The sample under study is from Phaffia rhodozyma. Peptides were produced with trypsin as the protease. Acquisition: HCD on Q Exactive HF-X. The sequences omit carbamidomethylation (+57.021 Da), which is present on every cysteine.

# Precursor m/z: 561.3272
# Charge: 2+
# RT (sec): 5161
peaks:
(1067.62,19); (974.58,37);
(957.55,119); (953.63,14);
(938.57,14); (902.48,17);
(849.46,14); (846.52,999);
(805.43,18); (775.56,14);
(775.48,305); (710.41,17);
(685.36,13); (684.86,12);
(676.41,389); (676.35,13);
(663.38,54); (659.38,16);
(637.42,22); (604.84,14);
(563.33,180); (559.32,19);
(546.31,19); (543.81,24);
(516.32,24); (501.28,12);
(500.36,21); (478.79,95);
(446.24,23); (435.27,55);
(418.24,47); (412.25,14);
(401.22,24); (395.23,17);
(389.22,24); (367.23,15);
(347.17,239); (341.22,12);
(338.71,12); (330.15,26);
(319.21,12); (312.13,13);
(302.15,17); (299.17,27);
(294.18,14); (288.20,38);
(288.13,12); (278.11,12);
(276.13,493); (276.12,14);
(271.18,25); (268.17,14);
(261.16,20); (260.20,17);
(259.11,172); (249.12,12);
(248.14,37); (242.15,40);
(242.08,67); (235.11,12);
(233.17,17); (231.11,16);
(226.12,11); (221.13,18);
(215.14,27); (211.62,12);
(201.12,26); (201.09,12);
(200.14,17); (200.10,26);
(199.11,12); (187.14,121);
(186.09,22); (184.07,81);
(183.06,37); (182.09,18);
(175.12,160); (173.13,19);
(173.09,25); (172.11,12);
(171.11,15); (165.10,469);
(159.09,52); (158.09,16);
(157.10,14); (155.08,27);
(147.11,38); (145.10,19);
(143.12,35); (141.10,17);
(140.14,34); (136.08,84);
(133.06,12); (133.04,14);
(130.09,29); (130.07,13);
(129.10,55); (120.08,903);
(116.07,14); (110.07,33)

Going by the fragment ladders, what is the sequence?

A neutral mass of 1120.640 Da follows from the precursor at m/z 561.3272 with charge 2+.

With water plus a proton (19.018) as the starting point, the y ladder from the C-terminus reads:
y1 175.12: +156.10 = R
y2 288.20: +113.08 = L/I
y3 435.27: +147.07 = F
y4 563.33: +128.06 = Q
y5 676.41: +113.08 = L/I
y6 775.48: +99.07 = V
y7 846.52: +71.04 = A
y8 974.58: +128.06 = Q
Difference between MH+ and the last y ion: 147.07 = F

In the b series, reading runs from the N-terminus and begins at a proton (1.007):
b2 276.13: +275.12 = a gap (could be F + Q, or K + M(+15.99), in either order)
b3 347.17: +71.04 = A
b4 446.24: +99.07 = V
b5 559.32: +113.08 = L/I

Calculated mass 1120.639 Da; matched peptide FQAVIQFLR. The ladders do not distinguish L from I.

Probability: 0.99
Peak assignments: y7 (846.52), imm(F) (120.08), b2 (276.13), y5 (676.41), y6 (775.48), b3 (347.17), y4 (563.33), b2-NH3 (259.11), y1 (175.12), y8-NH3 (957.55), y3 (435.27), y3-NH3 (418.24), int IQ (242.15), y2 (288.20), a2 (248.14), y8 (974.58), int AV-CO (143.12), int QAV (299.17), b3-NH3 (330.15), int QA (200.10), y2-NH3 (271.18), int IQF (389.22), b4 (446.24), int FL (261.16), b5 (559.32), y4-NH3 (546.31), int FL-CO (233.17), y1-NH3 (158.09), y5-NH3 (659.38), int AV (171.11), int QAVI (412.25), int QA-CO (172.11), y5++ (338.71), int VIQ (341.22)